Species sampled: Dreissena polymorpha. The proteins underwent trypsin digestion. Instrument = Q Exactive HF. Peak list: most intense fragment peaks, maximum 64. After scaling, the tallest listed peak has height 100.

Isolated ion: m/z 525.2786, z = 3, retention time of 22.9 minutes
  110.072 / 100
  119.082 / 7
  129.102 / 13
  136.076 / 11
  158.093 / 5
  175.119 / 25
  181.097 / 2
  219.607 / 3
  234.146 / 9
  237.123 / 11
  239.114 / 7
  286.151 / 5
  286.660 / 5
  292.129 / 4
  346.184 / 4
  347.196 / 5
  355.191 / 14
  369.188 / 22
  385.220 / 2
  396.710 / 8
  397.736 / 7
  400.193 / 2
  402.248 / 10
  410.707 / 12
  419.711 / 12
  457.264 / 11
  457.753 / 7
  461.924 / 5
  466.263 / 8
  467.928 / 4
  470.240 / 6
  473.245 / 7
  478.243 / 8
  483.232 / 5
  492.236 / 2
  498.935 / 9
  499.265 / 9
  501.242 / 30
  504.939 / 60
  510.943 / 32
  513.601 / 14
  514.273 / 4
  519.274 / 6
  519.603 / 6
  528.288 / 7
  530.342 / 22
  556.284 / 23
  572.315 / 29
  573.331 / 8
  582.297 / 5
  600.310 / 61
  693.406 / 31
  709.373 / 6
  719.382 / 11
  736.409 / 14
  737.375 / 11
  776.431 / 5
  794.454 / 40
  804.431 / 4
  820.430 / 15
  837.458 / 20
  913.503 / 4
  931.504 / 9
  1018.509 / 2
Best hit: ERNTVHTYK(carb)NLR
Assignment confidence: uncertain
Matched peaks: 110.072 is Imm-H; 136.076 is Imm-Y; 158.093 is y1-NH3; 175.119 is y1; 239.114 is internal HT; 286.151 is b2; 369.188 is b6^2+; 385.220 is y3-NH3; 400.193 is b3; 402.248 is y3; 410.707 is b7-H2O^2+; 419.711 is b7^2+; 473.245 is a4; 483.232 is b4-H2O; 492.236 is b8-H2O^2+; 501.242 is b4; 519.274 is p-H2O^3+; 519.603 is p-NH3^3+; 528.288 is y8-H2O^2+; 572.315 is a5; 582.297 is b5-H2O; 600.310 is b5; 709.373 is a6; 719.382 is y5-NH3; 736.409 is y5; 737.375 is b6; 820.430 is y6-NH3; 837.458 is y6